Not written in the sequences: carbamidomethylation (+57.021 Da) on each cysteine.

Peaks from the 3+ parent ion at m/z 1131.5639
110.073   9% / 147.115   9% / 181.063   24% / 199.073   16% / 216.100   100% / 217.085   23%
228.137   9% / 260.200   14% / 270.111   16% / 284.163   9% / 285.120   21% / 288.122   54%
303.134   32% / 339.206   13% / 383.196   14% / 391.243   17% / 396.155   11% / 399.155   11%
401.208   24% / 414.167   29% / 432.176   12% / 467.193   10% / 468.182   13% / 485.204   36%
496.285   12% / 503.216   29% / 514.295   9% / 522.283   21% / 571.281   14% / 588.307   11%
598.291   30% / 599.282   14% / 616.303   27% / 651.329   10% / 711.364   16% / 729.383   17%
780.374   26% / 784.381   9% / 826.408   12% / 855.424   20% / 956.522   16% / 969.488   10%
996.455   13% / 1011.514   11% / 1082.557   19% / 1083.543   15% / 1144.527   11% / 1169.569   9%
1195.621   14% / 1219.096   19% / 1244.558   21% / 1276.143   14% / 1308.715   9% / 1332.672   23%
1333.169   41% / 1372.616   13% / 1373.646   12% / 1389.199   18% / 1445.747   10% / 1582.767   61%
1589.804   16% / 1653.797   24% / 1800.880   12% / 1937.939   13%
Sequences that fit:
1. SQSEALLNITNNGIHFAPLQTFTDEEMMIK (prob. 0.99)
PTMs: none
Elemental formula: C148H234N38O49S2
Calculated monoisotopic mass: 3391.6428 Da
Precursor error: +8.0 ppm
Bonds covered: 20 of 29
Source protein: Short/branched chain specific acyl-CoA dehydrogenase, mitochondrial (ACADSB, P45954)
Protein's organism: Homo sapiens
Precursor neutral mass: 3391.670 Da
Explained peaks: 110.073 (Imm-H), 147.115 (y(1)), 199.073 (b(2)-NH3), 216.100 (b(2)), 217.085 (internal-SE), 228.137 (internal-LN), 260.200 (y(2)), 270.111 (internal-SEA-H2O), 285.120 (b(3)-H2O), 288.122 (internal-SEA), 303.134 (b(3)), 339.206 (internal-PLQ), 391.243 (y(3)), 401.208 (internal-SEAL), 414.167 (b(4)-H2O), 432.176 (b(4)), 485.204 (b(5)-H2O), 503.216 (b(5)), 522.283 (y(4)), 588.307 (a(6)), 598.291 (b(6)-H2O), 599.282 (b(6)-NH3), 616.303 (b(6)), 651.329 (y(5)), 729.383 (b(7)), 780.374 (y(6)), 826.408 (b(8)-NH3), 956.522 (b(9)), 996.455 (y(8)), 1219.096 (y(21)++), 1244.558 (y(10)), 1332.672 (y(23)++), 1333.169 (y(23)++ isotope), 1372.616 (y(11)), 1389.199 (y(24)++), 1445.747 (y(25)++), 1582.767 (y(13)), 1653.797 (y(14)), 1800.880 (y(15)), 1937.939 (y(16))

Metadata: Sample species: Homo sapiens. Acquired with HCD fragmentation.